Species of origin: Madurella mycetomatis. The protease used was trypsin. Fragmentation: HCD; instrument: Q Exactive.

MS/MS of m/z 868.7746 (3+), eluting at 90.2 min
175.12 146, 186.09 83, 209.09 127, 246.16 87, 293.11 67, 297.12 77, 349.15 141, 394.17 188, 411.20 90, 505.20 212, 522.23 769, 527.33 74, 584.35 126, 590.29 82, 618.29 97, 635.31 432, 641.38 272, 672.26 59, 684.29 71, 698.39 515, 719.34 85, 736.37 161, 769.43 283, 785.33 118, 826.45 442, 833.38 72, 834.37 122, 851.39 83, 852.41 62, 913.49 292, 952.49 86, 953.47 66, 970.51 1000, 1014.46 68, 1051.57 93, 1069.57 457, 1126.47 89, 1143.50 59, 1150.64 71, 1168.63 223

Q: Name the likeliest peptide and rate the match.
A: QPANQLTDYEYIVVGSGAGGGPLAAR
Assignment confidence: high

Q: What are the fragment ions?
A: [(175.12, "y1"), (186.09, "internal-AN"), (209.09, "b2-NH3"), (246.16, "y2"), (293.11, "internal-YE"), (394.17, "b4-NH3"), (411.20, "b4"), (522.23, "b5-NH3"), (527.33, "y5"), (584.35, "y6"), (635.31, "b6-NH3"), (641.38, "y7"), (698.39, "y8"), (736.37, "b7-NH3"), (769.43, "y9"), (826.45, "y10"), (851.39, "b8-NH3"), (913.49, "y11"), (952.49, "y12-H2O"), (953.47, "y12-NH3"), (970.51, "y12"), (1014.46, "b9-NH3"), (1051.57, "y13-H2O"), (1069.57, "y13"), (1143.50, "b10-NH3"), (1150.64, "y14-H2O"), (1168.63, "y14")]